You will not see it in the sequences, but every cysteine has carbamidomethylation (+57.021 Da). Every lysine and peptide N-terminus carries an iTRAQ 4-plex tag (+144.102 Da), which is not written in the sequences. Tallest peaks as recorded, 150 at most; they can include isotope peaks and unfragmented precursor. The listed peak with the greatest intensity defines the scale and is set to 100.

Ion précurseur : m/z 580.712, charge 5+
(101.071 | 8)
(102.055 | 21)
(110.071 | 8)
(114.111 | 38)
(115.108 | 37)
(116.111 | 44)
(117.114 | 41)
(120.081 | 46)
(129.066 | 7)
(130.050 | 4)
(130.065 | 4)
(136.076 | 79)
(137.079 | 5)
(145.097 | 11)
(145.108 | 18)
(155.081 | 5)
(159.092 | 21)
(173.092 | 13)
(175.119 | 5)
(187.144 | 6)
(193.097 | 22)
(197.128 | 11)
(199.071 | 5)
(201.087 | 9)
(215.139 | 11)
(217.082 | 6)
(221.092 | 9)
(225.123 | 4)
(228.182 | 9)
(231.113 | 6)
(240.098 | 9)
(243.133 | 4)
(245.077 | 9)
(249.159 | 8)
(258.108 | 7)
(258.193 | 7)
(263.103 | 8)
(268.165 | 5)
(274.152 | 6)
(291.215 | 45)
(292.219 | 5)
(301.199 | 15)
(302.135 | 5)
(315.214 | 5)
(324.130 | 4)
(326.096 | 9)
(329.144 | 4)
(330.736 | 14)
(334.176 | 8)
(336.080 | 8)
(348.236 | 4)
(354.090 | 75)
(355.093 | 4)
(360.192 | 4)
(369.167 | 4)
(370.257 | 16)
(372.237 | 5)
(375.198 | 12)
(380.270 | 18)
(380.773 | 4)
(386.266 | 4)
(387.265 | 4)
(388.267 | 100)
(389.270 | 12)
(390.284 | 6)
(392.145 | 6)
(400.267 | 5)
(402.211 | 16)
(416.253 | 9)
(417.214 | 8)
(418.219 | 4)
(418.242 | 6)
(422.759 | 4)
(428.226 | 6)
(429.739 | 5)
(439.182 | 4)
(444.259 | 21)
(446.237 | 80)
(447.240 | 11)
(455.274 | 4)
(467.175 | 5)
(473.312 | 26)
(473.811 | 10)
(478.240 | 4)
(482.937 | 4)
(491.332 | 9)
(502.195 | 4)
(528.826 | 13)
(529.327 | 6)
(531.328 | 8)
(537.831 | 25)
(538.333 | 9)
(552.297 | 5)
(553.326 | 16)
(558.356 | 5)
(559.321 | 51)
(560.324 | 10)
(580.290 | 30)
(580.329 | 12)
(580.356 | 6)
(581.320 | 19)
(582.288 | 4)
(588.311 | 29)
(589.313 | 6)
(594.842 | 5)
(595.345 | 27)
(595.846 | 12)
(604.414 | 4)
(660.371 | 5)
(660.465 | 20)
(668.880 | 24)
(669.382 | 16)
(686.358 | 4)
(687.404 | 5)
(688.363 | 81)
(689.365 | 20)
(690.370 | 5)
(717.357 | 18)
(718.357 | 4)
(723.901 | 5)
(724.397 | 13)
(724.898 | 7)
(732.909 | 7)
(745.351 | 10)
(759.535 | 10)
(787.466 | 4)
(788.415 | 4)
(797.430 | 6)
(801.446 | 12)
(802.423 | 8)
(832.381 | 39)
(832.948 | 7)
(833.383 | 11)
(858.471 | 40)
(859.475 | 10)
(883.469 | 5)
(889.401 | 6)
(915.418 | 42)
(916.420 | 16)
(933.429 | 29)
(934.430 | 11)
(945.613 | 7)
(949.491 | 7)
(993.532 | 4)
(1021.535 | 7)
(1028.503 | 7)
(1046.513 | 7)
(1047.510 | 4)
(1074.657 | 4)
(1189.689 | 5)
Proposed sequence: ETAIELGYLTAEQFDEWVKPK
ID confidence: secure, 99%
Other contenders: n/a
Modifications: only the fixed ones
Calculated mass: 2898.5380 Da
Intensity explained: 66%
Precursor neutral mass: 2898.524 Da
Order taken from the database: none
Peaks accounted for: 291.215 is y1; 388.267 is y2; 660.465 is y3; 330.736 is y3^2; 759.535 is y4; 380.270 is y4^2; 945.613 is y5; 473.312 is y5^2; 1074.657 is y6; 537.831 is y6^2; 1189.689 is y7; 595.345 is y7^2; 668.880 is y8^2; 732.909 is y9^2; 797.430 is y10^2; 832.948 is y11^2; 883.469 is y12^2; 274.152 is b1; 375.198 is b2; 446.237 is b3; 559.321 is b4; 688.363 is b5; 801.446 is b6; 858.471 is b7; 1021.535 is b8; 370.257 is y2-18; 528.826 is y6-18^2; 660.371 is y8-17^2; 723.901 is y9-18^2; 724.397 is y9-17^2; 428.226 is b3-18; 418.242 is a3; 531.328 is a4; 993.532 is a8; 145.097 is int. TA-28; 155.081 is int. TA-18; 173.092 is int. TA; 187.144 is int. LT-28; 193.097 is int. GY-28; 197.128 is int. LT-18; 201.087 is int. AE; 215.139 is int. LT; 217.082 is int. DE-28; 221.092 is int. GY; 225.123 is int. IE-18; 240.098 is int. EQ-18; 243.133 is int. IE; 245.077 is int. DE; 258.108 is int. EQ; 263.103 is int. FD; 302.135 is int. TAE; 329.144 is int. AEQ; 334.176 is int. LGY; 392.145 is int. FDE; 558.356 is int. WVK; 101.071 is immonium Q; 102.055 is immonium E; 120.081 is immonium F; 136.076 is immonium Y; 159.092 is immonium W; 145.108 is intact tag; 114.111 is tag reporter; 115.108 is tag reporter; 116.111 is tag reporter; 117.114 is tag reporter; 137.079 is immonium Y isotope; 292.219 is y1 isotope; 380.773 is y4^2 isotope; 389.270 is y2 isotope; 447.240 is b3 isotope; 473.811 is y5^2 isotope; 529.327 is y6-18^2 isotope; 538.333 is y6^2 isotope; 560.324 is b4 isotope; 595.846 is y7^2 isotope; 669.382 is y8^2 isotope; 689.365 is b5 isotope; 690.370 is b5 2nd isotope; 724.898 is y9-17^2 isotope; 859.475 is b7 isotope

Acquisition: The sample derives from Mus musculus. Recorded for this sample: material: sperm; itraq mix: Cmtm4 knockout and wild type. The digestion used trypsin. Instrument of acquisition: Q Exactive.